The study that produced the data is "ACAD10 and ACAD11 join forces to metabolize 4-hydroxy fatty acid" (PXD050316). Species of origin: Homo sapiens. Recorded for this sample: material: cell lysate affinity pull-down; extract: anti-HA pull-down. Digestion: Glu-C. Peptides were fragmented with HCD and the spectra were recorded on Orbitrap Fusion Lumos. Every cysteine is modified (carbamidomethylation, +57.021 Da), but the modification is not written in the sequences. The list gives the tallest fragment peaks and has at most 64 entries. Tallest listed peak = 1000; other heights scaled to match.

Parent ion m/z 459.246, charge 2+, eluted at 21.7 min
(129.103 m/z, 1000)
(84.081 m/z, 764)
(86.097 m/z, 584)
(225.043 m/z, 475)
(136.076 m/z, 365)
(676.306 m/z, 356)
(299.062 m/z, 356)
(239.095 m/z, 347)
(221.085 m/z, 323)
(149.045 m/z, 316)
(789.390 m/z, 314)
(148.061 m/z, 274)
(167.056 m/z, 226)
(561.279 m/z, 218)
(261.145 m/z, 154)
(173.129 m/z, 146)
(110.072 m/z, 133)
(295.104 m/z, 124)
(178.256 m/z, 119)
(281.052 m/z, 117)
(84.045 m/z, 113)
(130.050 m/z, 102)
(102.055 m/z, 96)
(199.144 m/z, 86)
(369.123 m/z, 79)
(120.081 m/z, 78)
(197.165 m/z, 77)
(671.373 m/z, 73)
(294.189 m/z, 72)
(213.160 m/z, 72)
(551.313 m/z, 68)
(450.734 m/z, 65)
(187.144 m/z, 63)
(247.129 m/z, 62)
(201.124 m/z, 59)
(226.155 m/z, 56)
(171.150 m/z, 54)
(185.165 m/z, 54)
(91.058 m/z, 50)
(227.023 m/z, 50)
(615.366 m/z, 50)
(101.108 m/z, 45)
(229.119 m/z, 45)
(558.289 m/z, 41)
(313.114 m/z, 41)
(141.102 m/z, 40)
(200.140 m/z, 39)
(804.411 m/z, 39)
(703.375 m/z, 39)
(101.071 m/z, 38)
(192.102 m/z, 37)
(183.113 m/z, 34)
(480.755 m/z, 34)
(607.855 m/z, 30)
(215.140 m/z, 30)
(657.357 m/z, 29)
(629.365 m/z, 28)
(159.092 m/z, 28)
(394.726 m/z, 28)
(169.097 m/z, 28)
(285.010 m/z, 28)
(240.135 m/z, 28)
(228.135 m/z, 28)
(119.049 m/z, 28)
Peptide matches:
#1 KLDWARE [99%]
Mods: none | Elemental formula: C41H64N12O12 | Calculated monoisotopic mass: 916.4767 Da | Intensity explained: 33% | Bonds covered: 4 of 6 | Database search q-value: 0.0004 | Neutral mass: 916.477 Da
What each peak is:
- 148.061: y1
- 561.279: y4
- 676.306: y5
- 789.390: y6
- 130.050: y1-H2O
- 101.108: a1
- 450.734: precursor-NH3(2+)
- 84.045: imm E-H2O
- 84.081: imm K-NH3
- 86.097: imm L/I
- 102.055: imm E
- 159.092: imm W